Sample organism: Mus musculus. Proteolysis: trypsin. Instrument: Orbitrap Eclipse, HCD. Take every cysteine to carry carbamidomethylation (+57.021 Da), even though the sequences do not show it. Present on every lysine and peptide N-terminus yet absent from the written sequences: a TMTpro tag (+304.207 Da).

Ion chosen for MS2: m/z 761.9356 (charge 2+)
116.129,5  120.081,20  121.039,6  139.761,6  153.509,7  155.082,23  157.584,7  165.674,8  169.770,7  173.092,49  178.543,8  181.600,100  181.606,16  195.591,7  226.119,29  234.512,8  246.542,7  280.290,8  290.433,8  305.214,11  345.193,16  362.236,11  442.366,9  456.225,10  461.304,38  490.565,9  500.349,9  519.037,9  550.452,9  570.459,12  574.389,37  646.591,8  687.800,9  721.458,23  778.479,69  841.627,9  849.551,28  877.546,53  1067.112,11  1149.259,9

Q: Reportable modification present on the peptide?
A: Nope.

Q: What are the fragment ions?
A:
  173.092 y2 +PG
  362.236 b1 +G
  461.304 b2 +V
  574.389 b3 +L
  721.458 b4 +F
  778.479 b5 +G
  877.546 b6 +V
  155.082 y2-H2O
  849.551 a6
  226.119 int. PGA
  120.081 immonium F
  305.214 intact tag

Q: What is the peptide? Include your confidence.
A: GVLFGVPGAFTPG
Confidence: 0.99

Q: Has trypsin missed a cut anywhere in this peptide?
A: Zero.